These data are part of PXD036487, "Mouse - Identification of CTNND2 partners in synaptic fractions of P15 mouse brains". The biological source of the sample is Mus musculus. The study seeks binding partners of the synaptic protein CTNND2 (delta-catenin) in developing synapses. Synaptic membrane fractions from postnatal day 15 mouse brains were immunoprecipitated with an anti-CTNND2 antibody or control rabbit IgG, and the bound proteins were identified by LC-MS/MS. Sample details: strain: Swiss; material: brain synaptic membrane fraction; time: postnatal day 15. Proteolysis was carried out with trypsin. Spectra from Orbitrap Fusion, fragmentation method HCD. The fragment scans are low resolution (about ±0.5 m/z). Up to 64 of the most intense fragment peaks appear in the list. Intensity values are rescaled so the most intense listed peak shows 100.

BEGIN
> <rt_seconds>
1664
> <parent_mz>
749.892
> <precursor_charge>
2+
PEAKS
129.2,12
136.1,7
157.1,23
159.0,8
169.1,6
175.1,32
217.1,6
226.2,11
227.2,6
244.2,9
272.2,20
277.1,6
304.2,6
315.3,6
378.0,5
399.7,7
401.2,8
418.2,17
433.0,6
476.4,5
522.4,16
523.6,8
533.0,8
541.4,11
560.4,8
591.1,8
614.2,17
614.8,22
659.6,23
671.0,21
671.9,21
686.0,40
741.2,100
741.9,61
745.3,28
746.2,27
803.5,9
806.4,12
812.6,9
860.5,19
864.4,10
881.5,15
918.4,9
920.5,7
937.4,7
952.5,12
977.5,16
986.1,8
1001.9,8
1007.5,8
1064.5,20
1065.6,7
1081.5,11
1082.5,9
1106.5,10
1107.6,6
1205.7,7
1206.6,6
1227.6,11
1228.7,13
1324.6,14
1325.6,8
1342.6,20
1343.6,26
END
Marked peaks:
  175.1 y1
  304.2 y2
  418.2 y3
  977.5 y8
  1106.5 y9
  1205.7 y10
  1342.6 y11
  671.9 y11(2+)
  522.4 b4
  881.5 b7
  952.5 b8
  1081.5 b9
  541.4 b9(2+)
  1324.6 b11
  157.1 y1-H2O
  401.2 y3-NH3
  277.1 b2-NH3
  864.4 b7-NH3
  1064.5 b9-NH3
  129.2 a1
  741.2 precursor-H2O(2+)
  1065.6 b9-NH3+i
  1082.5 b9+i
  1107.6 y9+i
  1206.6 y10+i
Call: RHVEFLVAENER (99%)
Formula: C65H103N21O20
Intensity explained: 44%
Backbone bonds with an ion: 9 of 11
Order taken from the database: F5-V7